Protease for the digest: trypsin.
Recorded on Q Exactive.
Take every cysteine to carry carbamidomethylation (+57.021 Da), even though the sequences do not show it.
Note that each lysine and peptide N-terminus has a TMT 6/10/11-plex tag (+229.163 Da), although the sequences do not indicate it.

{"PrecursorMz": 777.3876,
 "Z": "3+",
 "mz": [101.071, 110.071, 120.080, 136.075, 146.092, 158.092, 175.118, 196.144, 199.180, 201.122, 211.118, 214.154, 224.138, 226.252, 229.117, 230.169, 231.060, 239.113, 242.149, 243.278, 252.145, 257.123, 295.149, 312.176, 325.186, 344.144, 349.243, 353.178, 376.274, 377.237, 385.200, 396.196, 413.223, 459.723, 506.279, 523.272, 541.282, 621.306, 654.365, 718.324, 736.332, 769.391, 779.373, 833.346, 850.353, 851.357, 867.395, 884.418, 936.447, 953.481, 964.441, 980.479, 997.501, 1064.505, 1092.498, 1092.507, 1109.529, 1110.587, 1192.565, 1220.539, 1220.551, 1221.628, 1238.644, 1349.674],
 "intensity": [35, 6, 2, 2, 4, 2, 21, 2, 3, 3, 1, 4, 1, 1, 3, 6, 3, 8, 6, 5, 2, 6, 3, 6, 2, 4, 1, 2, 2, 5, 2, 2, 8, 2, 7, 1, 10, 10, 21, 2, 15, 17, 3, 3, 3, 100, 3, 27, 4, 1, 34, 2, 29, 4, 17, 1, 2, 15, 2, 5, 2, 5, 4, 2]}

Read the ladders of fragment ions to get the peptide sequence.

The 3+ precursor at m/z 777.3876 corresponds to a neutral mass of 2329.141 Da.

y series | from C-terminus | start H2O + H+ (19.018):
y1 175.118: +156.100 = R
y2 312.176: +137.058 = H
y3 413.223: +101.047 = T
y4 541.282: +128.059 = Q
y5 654.365: +113.083 = L/I
y6 769.391: +115.026 = D
y7 884.418: +115.027 = D
y8 997.501: +113.083 = L/I
y9 1110.587: +113.086 = L/I
y10 1238.644: +128.057 = Q
From the end of the y ladder to the whole peptide (MH+): 1091.50 = a stretch of undetermined residues

Here is the b series, read from the N-terminus and starting from a proton (1.007):
b1 377.237: +376.230 = F with the terminal +229.16
b2 506.279: +129.042 = E
b3 621.306: +115.027 = D
b4 736.332: +115.026 = D
b5 851.357: +115.025 = D
b6 964.441: +113.084 = L/I
b7 1092.507: +128.066 = Q
b8 1220.551: +128.044 = Q

Calculated mass 2329.139 Da; matched peptide FEDDDLQQLLDDIQTHR. Note that the steps do not separate L from I.

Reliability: near certain
What each peak is: 175.118 -> y1 | 312.176 -> y2 | 413.223 -> y3 | 541.282 -> y4 | 654.365 -> y5 | 769.391 -> y6 | 385.200 -> y6 2+ | 884.418 -> y7 | 997.501 -> y8 | 1110.587 -> y9 | 1238.644 -> y10 | 377.237 -> b1 | 506.279 -> b2 | 621.306 -> b3 | 736.332 -> b4 | 851.357 -> b5 | 964.441 -> b6 | 1092.507 -> b7 | 1220.551 -> b8 | 158.092 -> y1-NH3 | 295.149 -> y2-NH3 | 396.196 -> y3-NH3 | 523.272 -> y4-H2O | 867.395 -> y7-NH3 | 980.479 -> y8-NH3 | 1349.674 -> y11-NH3 | 718.324 -> b4-H2O | 833.346 -> b5-H2O | 349.243 -> a1 | 936.447 -> a6 | 1064.505 -> a7 | 1192.565 -> a8 | 201.122 -> int. DL-CO | 211.118 -> int. TH-CO | 214.154 -> int. LQ-CO | 229.117 -> int. DL | 231.060 -> int. DD | 239.113 -> int. TH | 242.149 -> int. LQ | 257.123 -> int. QQ | 344.144 -> int. DDL | 101.071 -> imm. Q | 110.071 -> imm. H | 120.080 -> imm. F | 230.169 -> whole tag